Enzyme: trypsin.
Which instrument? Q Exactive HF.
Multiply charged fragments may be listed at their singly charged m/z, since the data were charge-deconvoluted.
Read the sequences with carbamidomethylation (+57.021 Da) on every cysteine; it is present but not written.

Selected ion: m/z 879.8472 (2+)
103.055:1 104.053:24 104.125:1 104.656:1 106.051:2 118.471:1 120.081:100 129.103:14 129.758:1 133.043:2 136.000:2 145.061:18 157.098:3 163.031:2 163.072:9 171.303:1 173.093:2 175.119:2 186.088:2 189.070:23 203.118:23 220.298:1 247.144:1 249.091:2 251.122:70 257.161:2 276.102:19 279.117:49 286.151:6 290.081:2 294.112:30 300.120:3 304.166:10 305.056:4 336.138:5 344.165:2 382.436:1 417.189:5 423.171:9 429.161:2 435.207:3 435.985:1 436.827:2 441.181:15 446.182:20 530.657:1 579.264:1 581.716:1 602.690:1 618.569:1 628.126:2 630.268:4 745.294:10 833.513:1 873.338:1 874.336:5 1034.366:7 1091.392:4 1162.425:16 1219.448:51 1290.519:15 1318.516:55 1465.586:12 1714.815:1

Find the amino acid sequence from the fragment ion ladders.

Precursor m/z 879.8472, charge 2+, neutral mass 1757.680 Da.

Reading the y ions from the C-terminus, with water plus a proton (19.018) as the start:
y1 106.051: +87.033 = S
y2 163.072: +57.021 = G
y3 294.112: +131.040 = M
y4 441.181: +147.069 = F
Step from the final y ion to the whole peptide (MH+): 1317.51 = a gap of unknown composition

The b ions, taken from the N-terminus, build up from a proton (1.007):
b2 286.151: +285.144 = a gap consistent with E + R, or V + W
b3 446.182: +160.031 = C(+57.02)
b5 630.268: +184.086 = a gap consistent with P + S
b6 745.294: +115.026 = D
b7 874.336: +129.042 = E
b8 1034.366: +160.030 = C(+57.02)
b9 1091.392: +57.026 = G
b10 1162.425: +71.033 = A
b11 1219.448: +57.023 = G
b12 1318.516: +99.068 = V
b13 1465.586: +147.070 = F
MH+ less water exceeds the last b ion by 275.09, corresponding to a gap consistent with M(+15.99) + Q

Putting the steps together: (285.144 Da)C(184.086 Da)DECGAGVFMGS. This is not a full sequence.

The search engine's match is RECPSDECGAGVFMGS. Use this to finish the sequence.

Gap 285.144 -> RE (285.144)
Gap 184.086 -> PS (184.085)
Peptide mass: 1757.681 Da (calculated).

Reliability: very high
Fragment ions: 104.053 -> imm. M, 106.051 -> y1, 120.081 -> imm. F, 129.103 -> internal-GV-CO, 133.043 -> imm. C(cam), 145.061 -> y2-H2O, 157.098 -> internal-GV, 163.072 -> y2, 186.088 -> internal-GAG, 189.070 -> internal-MG, 247.144 -> internal-VF, 251.122 -> internal-FM-CO, 276.102 -> y3-H2O, 279.117 -> internal-FM, 286.151 -> b2, 290.081 -> internal-EC, 294.112 -> y3, 300.120 -> internal-PSD, 304.166 -> internal-GVF, 336.138 -> internal-FMG, 423.171 -> y4-H2O, 429.161 -> internal-PSDE, 435.207 -> internal-GVFM, 441.181 -> y4, 446.182 -> b3, 579.264 -> y6-H2O, 581.716 -> b10++, 630.268 -> b5, 745.294 -> b6, 874.336 -> b7, 1034.366 -> b8, 1091.392 -> b9, 1162.425 -> b10, 1219.448 -> b11, 1290.519 -> a12, 1318.516 -> b12, 1465.586 -> b13